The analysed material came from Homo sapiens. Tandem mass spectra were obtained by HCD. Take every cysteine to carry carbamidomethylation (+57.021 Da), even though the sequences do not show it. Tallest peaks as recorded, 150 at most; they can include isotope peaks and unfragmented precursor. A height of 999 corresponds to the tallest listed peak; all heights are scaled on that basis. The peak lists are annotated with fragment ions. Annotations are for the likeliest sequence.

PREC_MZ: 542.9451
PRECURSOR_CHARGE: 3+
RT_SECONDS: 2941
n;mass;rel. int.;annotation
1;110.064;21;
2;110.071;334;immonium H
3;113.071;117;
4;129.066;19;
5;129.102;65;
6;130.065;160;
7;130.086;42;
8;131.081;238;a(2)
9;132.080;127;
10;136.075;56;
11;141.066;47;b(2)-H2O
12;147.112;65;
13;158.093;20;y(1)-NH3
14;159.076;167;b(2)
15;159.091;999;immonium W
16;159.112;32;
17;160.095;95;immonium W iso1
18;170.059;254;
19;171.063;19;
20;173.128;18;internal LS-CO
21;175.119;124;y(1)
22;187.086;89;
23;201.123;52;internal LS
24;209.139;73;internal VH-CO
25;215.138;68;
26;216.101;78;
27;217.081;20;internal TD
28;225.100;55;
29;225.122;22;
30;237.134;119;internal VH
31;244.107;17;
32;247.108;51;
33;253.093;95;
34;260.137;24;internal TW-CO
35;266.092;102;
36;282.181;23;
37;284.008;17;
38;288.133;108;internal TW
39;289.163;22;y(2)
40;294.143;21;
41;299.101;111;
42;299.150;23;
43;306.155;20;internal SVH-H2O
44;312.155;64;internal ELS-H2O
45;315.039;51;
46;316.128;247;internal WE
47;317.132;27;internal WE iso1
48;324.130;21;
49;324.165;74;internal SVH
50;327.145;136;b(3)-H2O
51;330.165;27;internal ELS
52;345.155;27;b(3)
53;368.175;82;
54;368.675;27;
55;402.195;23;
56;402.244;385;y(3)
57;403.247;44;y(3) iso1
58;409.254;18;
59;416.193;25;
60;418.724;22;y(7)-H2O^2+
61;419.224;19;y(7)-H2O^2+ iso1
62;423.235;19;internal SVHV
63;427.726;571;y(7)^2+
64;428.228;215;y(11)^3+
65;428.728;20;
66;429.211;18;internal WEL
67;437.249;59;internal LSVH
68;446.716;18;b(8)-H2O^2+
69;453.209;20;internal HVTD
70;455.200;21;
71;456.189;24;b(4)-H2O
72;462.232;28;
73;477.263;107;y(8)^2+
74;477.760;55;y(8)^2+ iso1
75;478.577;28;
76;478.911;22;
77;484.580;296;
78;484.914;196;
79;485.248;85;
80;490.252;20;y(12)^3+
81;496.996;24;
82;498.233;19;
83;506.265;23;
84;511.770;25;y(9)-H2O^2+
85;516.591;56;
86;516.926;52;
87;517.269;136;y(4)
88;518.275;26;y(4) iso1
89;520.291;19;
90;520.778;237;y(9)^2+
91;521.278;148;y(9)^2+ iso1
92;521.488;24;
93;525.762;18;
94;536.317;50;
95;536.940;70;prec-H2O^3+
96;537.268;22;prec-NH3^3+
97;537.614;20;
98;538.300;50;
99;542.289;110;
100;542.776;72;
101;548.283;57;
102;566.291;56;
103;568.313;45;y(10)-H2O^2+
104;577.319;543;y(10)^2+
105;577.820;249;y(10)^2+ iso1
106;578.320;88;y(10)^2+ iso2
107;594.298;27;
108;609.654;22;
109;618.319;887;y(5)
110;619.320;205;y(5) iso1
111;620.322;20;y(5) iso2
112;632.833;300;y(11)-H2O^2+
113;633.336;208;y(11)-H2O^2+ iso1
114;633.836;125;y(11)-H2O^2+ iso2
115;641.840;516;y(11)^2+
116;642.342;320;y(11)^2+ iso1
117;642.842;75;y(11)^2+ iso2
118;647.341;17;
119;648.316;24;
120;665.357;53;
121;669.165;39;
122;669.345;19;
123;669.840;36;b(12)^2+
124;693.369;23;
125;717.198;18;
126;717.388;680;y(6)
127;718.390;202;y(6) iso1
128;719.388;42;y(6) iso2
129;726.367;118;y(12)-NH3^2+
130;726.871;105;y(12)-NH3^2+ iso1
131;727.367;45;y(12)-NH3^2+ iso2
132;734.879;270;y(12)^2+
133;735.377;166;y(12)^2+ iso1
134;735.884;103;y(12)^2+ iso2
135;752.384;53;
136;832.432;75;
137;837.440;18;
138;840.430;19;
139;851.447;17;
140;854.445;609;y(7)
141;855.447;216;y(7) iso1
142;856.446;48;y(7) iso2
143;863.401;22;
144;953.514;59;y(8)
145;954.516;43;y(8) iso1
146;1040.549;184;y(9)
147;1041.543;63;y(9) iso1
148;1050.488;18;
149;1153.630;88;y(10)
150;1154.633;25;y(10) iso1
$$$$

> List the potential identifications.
{"GTWELSVHVTDLNR": "99%"}